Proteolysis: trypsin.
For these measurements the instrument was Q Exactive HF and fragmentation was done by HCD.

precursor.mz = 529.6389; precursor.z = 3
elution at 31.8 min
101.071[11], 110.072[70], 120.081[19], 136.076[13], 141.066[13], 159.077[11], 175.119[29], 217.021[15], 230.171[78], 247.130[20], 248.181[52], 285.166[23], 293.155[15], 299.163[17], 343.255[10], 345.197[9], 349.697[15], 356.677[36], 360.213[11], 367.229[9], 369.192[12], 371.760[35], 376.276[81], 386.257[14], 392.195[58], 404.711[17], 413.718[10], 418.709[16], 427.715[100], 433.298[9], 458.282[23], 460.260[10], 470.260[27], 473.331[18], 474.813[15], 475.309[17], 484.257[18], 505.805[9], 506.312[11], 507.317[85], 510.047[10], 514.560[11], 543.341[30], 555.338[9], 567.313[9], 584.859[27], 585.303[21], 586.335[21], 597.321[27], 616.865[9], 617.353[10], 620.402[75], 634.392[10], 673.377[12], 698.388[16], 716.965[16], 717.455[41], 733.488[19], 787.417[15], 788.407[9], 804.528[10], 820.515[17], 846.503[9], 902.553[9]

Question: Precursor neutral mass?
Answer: By the relation M = (m/z − 1.00728) × 3, M is 1585.895 Da.

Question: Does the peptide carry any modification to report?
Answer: Yes, report a TMT 6/10/11-plex tag on the N-terminus, deamidation on N4 and a TMT 6/10/11-plex tag on K10.

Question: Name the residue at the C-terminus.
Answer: K, lysine.

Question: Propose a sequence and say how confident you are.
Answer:
#1 (+229.16)-ETHN(+0.98)AAIIMK(+229.16) (0.99)

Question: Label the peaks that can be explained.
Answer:
b6++	427.715
y2	507.317
y1	376.276
tag ion	230.171
y3	620.402
imm(H)	110.072
b5++	392.195
b4++	356.677
b3	597.321
y4	733.488
b7++	484.257
b3++	299.163
b6-H2O++	418.709
b2	460.260
y5	804.528

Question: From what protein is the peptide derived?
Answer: Glia maturation factor beta (Gmfb, Q63228), residues 26 to 35.